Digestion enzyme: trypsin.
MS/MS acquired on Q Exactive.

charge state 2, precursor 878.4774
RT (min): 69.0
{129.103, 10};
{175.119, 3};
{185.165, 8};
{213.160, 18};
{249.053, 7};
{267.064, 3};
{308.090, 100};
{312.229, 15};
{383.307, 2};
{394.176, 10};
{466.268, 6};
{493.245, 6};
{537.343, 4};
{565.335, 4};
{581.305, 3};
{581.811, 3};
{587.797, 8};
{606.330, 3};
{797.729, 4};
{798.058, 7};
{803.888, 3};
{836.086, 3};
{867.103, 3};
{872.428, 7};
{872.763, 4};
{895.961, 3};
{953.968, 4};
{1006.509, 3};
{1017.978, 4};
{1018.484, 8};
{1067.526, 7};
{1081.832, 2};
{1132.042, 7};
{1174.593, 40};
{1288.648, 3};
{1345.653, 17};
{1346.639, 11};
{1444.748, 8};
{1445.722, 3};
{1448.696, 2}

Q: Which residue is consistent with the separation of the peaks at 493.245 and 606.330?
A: Delta = 113.085; match: leucine or isoleucine (L/I) (residue mass 113.084).

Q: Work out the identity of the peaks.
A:
- y11, 1174.59
- b2, 213.16
- y13, 1345.65
- b3, 312.23
- y3, 394.18
- y1-H2O, 129.10
- a2, 185.17
- y11(2+), 587.80
- y4, 493.25
- b6-NH3, 565.34
- y12, 1288.65
- y5, 606.33
- y9, 1006.51

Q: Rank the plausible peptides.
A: {"VLVVGNPANTNALVC(cam)SK": "99%"}

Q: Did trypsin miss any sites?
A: None present.

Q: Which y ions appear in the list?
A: y3, y4, y5, y9, y11, y12 and y13.